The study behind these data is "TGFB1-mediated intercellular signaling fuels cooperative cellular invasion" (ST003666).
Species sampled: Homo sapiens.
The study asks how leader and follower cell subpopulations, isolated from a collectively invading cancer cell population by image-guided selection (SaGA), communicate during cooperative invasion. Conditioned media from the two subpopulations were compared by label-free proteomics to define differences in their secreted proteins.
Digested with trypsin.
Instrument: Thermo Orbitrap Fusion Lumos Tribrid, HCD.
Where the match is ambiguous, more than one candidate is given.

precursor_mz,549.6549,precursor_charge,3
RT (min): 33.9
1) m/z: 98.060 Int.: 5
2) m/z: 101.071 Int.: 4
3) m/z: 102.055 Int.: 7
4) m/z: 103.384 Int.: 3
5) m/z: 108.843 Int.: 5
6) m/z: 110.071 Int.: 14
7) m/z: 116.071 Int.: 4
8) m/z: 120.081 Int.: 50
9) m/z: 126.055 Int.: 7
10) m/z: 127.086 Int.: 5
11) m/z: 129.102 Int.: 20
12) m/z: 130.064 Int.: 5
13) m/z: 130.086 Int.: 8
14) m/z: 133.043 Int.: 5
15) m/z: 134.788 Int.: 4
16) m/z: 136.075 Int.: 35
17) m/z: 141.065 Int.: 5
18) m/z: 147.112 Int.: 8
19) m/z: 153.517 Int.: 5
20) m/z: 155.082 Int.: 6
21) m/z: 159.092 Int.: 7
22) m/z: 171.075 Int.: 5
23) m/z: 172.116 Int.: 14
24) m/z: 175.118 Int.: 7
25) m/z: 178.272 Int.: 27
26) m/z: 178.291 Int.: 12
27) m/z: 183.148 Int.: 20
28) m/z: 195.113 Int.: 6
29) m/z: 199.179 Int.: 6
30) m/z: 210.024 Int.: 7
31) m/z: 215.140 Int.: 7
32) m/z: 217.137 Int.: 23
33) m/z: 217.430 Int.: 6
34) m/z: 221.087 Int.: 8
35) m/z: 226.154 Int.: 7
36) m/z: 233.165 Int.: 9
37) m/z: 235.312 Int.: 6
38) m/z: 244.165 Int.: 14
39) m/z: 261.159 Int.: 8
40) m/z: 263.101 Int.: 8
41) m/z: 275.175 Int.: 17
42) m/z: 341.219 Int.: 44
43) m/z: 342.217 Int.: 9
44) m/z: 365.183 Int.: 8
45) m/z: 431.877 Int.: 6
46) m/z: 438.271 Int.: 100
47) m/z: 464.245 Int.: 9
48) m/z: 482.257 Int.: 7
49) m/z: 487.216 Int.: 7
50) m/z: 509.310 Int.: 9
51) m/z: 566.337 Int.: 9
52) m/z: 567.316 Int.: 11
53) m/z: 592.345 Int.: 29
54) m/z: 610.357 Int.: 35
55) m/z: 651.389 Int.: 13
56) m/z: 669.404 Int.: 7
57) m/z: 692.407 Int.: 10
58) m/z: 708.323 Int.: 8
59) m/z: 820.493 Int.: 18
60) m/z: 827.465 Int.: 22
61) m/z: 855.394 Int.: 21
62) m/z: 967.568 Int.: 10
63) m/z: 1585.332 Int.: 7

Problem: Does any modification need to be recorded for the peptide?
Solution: No, nothing to report.

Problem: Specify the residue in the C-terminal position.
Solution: Lysine, K.

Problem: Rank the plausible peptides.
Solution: KPPSVTPIFLEPPPK (99%)

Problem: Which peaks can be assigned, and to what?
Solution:
- y1, 147.112
- y2, 244.165
- y3, 341.219
- y4, 438.271
- y5, 567.316
- y7, 827.465
- b2, 226.154
- b5, 509.310
- b6, 610.357
- b8, 820.493
- b9, 967.568
- y1-H2O, 129.102
- y1-NH3, 130.086
- b6-H2O, 592.345
- PP internal, 195.113
- IF-CO internal, 233.165
- IF internal, 261.159
- imm E, 102.055
- imm F, 120.081